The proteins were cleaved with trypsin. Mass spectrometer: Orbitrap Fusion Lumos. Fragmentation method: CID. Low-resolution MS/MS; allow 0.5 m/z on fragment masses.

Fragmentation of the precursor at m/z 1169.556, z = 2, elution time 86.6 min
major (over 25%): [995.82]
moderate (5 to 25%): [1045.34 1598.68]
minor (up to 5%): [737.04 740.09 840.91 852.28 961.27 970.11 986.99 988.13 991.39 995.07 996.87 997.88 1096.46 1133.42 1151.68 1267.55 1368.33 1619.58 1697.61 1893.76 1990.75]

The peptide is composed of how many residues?
21 residues in total.

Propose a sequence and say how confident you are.
TFVPPVVTETGNDEDVNDYVK 0.99

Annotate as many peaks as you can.
- 852.28: y7
- 986.99: y18-H2O(2+)
- 995.82: y18(2+)
- 1045.34: y19(2+)
- 1598.68: y14
- 1697.61: y15
- 1990.75: y18

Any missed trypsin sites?
Count: 0.

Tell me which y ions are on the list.
y7, y14, y15, y18 and y19.

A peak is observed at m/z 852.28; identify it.
At m/z 852.28 the ion is y7, which denotes the last 7 residues (DVNDYVK), charge 1+.